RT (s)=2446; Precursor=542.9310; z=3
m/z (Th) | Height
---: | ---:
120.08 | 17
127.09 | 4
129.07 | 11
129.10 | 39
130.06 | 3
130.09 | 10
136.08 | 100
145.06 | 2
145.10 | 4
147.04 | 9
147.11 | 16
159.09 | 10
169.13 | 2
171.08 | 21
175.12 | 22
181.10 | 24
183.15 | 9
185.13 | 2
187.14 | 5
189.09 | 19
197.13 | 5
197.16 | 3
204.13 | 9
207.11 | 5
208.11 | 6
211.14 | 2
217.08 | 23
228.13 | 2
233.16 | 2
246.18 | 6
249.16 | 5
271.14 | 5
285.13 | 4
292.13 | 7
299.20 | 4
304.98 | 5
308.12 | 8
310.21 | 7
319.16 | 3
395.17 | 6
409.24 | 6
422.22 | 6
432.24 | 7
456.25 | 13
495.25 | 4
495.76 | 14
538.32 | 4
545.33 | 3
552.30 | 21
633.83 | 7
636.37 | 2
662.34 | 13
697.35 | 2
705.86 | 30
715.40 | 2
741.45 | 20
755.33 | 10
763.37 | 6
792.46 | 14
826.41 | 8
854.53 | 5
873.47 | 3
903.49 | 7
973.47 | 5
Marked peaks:
175.12,y1 +R
456.25,y4 +PPS
422.22,y8²⁺
495.76,y9²⁺ +F
552.30,y10²⁺ +L
633.83,y11²⁺ +Y
662.34,y12²⁺ +G
705.86,y13²⁺ +S
763.37,y14²⁺ +D
217.08,b2 +TD
826.41,y8-NH3
973.47,y9-NH3
189.09,a2
145.06,internal SG
292.13,internal FSG
308.12,internal SGY
120.08,imm F
136.08,imm Y
Match: TDSGYLFSGSRPPSR
Est. probability: 99%
Monoisotopic mass: 1625.7798 Da; Precursor mass error: -5.3 ppm; Share of listed intensity explained: 49%; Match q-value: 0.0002; Neutral mass: 1625.771 Da; Residues the ladder does not order: S8-R11, P12-S14
Likely co-fragmented peptide: KTIPVILDGK, 2+, precursor 542.34. Ions: y1 147.11, y2 204.13, y3 319.16, y4 432.24, y5 545.33, y7 741.45, y8 854.53

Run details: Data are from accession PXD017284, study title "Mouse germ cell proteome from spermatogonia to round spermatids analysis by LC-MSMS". The sample analysed here came from Mus musculus. Sample details: material: male germ cells; fraction: fraction 4. Cleavage enzyme: trypsin. Fragmentation by HCD; spectra measured on Q Exactive HF.